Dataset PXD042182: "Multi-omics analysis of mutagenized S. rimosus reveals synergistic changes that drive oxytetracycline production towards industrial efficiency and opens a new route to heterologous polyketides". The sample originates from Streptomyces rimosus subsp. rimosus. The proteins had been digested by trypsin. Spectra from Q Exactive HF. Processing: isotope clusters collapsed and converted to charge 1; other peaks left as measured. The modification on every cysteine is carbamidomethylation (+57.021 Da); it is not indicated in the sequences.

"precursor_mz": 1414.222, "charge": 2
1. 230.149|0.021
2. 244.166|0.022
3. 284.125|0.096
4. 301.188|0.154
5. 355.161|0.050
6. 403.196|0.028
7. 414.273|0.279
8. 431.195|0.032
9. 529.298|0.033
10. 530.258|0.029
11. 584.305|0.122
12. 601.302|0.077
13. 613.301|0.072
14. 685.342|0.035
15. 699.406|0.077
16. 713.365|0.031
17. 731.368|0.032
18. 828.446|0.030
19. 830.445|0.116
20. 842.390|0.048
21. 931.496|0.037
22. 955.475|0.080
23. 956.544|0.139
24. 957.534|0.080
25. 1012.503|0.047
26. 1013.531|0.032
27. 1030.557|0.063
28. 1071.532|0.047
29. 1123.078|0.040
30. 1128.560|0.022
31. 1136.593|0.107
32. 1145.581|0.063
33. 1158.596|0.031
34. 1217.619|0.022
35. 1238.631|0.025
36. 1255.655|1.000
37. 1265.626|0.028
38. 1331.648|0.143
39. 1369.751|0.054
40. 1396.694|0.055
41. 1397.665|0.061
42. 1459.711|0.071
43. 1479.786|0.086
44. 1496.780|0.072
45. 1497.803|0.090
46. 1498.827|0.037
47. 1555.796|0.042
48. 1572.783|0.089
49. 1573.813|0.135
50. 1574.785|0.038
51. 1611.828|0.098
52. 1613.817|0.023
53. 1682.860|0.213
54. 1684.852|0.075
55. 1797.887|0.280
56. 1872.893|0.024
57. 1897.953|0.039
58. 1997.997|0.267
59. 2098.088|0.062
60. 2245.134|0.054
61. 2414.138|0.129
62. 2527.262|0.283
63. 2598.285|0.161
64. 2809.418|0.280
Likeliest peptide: TKAPADFVTVDADQIPSDKEGLDIGPK - secure, 99%
Calculated monoisotopic mass: 2826.4287 Da
Share of listed intensity explained: 71%
Backbone bonds with an ion: 20 of 26
Protein match: Phosphoglycerate kinase (pgk, A0ABY3ZB14)
Precursor neutral mass: 2826.429 Da
Order not shown by the fragments: T1-K2, P4-D6, S17-D18, G21-L22, P26-K27
Labelled peaks: 244.166 (y(2)+), 414.273 (y(4)+), 529.298 (y(5)+), 699.406 (y(7)+), 828.446 (y(8)+), 956.544 (y(9)+), 1158.596 (y(11)+), 1255.655 (y(12)+), 1496.780 (y(14)+), 1611.828 (y(15)+), 1682.860 (y(16)+), 1797.887 (y(17)+), 1997.997 (y(19)+), 2598.285 (y(25)+), 230.149 (b(2)+), 301.188 (b(3)+), 584.305 (b(6)+), 731.368 (b(7)+), 830.445 (b(8)+), 931.496 (b(9)+), 1030.557 (b(10)+), 1145.581 (b(11)+), 1331.648 (b(13)+), 1459.711 (b(14)+), 1572.783 (b(15)+), 2414.138 (b(23)+), 2527.262 (b(24)+), 1238.631 (y(12)-NH3+), 1479.786 (y(14)-NH3+), 713.365 (b(7)-H2O+), 1013.531 (b(10)-NH3+), 1128.560 (b(11)-NH3+), 284.125 (int. PAD), 355.161 (int. APAD), 431.195 (int. PADF), 530.258 (int. PADFV)